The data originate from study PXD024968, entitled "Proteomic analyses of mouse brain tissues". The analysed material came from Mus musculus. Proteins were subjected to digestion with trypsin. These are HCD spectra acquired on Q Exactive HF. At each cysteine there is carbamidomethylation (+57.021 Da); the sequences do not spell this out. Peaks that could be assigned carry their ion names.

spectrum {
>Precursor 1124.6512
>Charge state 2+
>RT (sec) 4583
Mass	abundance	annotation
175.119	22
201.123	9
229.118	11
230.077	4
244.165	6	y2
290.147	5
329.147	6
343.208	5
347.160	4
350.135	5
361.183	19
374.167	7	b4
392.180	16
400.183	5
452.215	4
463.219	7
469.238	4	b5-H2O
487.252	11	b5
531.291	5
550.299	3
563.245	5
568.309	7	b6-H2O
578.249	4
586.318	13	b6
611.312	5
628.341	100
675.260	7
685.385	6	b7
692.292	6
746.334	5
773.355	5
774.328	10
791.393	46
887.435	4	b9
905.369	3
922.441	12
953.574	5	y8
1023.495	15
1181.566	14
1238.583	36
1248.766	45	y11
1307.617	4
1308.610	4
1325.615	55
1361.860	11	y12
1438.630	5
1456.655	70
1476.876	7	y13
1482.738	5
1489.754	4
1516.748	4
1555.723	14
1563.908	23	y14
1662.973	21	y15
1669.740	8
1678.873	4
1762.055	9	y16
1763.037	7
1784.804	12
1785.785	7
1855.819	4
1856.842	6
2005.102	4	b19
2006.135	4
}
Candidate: SSAQLVVSDIPVVLTRPLEPK (99%)
PTMs: none; Chemical formula: C101H174N26O31; Calculated monoisotopic mass: 2247.2838 Da; From protein: Obscurin (Obscn, A2AAJ9); Position in protein: 2890-2910; Precursor neutral mass: 2247.288 Da; Stretches of unproven order: S1-Q4, P11-V13, L14-E19, P20-K21